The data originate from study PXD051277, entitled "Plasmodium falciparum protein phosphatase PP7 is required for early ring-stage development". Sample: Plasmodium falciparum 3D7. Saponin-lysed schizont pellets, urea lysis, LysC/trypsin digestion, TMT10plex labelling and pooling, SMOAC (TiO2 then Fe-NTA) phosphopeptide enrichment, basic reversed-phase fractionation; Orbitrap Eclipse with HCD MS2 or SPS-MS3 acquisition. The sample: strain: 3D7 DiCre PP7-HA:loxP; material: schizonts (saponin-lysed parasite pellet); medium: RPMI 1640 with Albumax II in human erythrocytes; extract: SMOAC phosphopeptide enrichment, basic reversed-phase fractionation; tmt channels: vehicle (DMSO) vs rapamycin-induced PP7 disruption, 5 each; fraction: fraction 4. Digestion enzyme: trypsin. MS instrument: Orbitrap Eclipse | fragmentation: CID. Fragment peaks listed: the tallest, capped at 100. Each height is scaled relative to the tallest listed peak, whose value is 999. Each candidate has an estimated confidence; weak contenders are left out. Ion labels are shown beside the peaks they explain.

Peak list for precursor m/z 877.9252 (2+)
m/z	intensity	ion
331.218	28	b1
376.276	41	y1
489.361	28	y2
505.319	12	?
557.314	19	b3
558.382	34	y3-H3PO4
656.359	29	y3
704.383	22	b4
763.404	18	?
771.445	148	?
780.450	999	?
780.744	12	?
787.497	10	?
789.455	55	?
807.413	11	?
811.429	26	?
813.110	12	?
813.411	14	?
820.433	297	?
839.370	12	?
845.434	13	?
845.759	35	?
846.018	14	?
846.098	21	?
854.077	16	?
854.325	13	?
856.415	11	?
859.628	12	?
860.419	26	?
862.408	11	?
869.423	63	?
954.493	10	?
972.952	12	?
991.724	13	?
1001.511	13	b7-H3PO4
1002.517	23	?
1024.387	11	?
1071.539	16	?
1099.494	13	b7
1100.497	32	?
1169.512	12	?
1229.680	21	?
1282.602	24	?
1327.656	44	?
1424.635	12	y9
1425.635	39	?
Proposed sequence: (tmt)-TPEFS(ph)LDS(ph)LK(tmt)
Reliability: highly likely, 90%
Next best: n/a
Elemental formula: C67[13C]8H123N13[15N]2O28P2 | From protein: Patatin-like phospholipase, putative (PF3D7_0924000, Q8I2R7) | Location: 3-12 | Organism: Plasmodium falciparum | Precursor neutral mass: 1753.836 Da | Residues whose order the peaks leave open: P2-E3, S5-D7